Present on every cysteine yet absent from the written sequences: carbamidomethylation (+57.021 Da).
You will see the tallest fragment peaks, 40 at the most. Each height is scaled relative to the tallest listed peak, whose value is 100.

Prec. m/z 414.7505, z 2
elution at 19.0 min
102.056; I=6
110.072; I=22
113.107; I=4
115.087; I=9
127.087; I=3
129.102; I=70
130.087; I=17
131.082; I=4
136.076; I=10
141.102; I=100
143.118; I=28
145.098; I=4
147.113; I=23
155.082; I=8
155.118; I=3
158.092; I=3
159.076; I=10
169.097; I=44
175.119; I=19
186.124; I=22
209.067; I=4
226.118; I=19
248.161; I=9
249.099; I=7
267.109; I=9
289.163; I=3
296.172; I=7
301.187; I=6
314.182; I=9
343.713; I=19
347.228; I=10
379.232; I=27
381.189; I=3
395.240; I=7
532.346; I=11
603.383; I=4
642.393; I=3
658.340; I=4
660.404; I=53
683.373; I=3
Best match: (+26.02)-AAGAGKVTK (confidence 60%)
Fragment matches: y1-H2O = 129.102; y1-NH3 = 130.087; a2 = 141.102; y1 = 147.113; b2 = 169.097; int GK = 186.124; b3 = 226.118; y2 = 248.161; int GAGK = 314.182; y3 = 347.228; y5 = 532.346; y6 = 603.383; y7-H2O = 642.393; y7 = 660.404

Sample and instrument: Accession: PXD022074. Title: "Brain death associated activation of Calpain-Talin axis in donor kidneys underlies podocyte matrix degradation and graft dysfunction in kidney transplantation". The sample derives from Homo sapiens. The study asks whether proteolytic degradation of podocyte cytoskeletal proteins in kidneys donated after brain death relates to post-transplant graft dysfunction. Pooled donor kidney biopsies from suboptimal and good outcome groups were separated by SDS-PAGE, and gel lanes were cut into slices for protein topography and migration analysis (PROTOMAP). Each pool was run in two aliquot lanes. Conditions of this sample: run type: fraction series; material: kidney cortex biopsy, pooled; fraction: gel slice 14. The sample was digested using trypsin. The measurements were made on Q Exactive HF.